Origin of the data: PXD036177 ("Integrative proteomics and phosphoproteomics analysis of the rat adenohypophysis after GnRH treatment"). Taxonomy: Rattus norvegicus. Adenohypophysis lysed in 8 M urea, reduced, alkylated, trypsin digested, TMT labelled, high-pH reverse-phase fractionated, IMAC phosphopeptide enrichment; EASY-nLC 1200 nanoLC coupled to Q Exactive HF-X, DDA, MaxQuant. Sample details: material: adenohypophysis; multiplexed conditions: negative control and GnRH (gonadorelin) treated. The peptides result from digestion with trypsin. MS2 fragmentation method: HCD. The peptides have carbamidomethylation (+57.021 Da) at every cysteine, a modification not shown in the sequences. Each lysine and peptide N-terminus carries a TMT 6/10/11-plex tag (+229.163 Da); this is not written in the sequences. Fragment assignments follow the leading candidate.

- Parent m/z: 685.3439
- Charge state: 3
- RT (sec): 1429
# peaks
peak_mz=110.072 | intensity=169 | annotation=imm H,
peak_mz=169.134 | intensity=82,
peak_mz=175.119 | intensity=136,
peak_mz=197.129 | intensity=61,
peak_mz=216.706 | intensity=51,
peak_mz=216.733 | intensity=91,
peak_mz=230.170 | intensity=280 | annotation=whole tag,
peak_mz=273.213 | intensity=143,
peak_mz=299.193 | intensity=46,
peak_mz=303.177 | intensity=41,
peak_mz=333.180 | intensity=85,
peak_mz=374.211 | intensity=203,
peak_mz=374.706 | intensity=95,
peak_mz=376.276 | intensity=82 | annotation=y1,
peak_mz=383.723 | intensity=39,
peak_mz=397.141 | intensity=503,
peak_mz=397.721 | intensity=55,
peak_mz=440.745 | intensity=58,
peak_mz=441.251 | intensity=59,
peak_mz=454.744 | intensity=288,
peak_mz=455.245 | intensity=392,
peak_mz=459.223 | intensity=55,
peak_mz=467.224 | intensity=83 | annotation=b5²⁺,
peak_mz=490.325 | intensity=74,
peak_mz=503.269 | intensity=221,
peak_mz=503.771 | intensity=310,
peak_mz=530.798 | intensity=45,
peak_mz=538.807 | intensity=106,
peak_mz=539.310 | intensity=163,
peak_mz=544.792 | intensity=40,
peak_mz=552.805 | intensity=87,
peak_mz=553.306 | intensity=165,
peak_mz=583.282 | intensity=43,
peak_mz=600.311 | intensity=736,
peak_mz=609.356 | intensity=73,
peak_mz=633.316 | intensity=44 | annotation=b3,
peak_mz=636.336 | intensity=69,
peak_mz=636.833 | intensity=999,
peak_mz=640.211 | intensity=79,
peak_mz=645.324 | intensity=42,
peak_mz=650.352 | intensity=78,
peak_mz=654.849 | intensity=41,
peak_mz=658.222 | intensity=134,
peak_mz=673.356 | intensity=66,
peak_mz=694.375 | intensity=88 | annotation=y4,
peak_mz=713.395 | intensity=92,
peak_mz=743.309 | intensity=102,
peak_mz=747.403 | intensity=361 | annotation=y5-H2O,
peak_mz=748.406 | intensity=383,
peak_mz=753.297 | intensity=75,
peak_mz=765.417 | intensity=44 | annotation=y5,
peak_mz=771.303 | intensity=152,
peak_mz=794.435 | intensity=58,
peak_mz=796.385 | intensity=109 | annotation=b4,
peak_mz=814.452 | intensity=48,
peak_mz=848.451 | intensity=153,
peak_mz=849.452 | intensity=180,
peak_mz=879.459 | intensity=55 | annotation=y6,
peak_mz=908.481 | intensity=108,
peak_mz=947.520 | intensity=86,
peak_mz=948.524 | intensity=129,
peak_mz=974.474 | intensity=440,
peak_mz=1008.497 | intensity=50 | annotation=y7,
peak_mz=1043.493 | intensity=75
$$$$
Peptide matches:
  W(+31.99)ANYHLENAGCTK, uncertain, 40%